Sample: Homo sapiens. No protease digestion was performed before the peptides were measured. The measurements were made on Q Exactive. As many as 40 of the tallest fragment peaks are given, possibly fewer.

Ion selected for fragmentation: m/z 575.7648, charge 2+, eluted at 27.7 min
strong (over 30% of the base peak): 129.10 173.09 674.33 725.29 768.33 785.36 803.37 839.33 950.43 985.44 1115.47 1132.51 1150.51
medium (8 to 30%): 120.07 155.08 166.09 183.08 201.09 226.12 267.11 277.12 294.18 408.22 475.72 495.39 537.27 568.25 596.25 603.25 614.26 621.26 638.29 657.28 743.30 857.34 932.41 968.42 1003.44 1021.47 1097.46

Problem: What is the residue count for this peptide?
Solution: 9 residues long.

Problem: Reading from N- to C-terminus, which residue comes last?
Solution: Phenylalanine, F.

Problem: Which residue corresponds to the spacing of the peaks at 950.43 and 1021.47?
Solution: The residue mass of alanine (A) is 71.04, which matches the gap of 71.04.

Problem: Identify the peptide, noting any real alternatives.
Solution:
#1 EAFEHENKF - 99%

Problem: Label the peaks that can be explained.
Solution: 166.09 (y1) | 173.09 (a2) | 183.08 (b2-H2O) | 201.09 (b2) | 267.11 (int. EH) | 277.12 (int. FE) | 294.18 (y2) | 408.22 (y3) | 475.72 (y7^2) | 537.27 (y4) | 596.25 (b5-H2O) | 614.26 (b5) | 674.33 (y5) | 725.29 (b6-H2O) | 743.30 (b6) | 785.36 (y6-H2O) | 803.37 (y6) | 839.33 (b7-H2O) | 857.34 (b7) | 950.43 (y7) | 968.42 (b8-NH3) | 985.44 (b8) | 1021.47 (y8) | 1150.51 (prec)

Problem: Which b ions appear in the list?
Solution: b2, b5, b6, b7 and b8.

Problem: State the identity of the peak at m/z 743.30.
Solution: The annotation at m/z 743.30 is b6, which stands for the first 6 residues (EAFEHE), charge 1+.

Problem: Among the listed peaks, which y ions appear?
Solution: y1, y2, y3, y4, y5, y6, y7 and y8.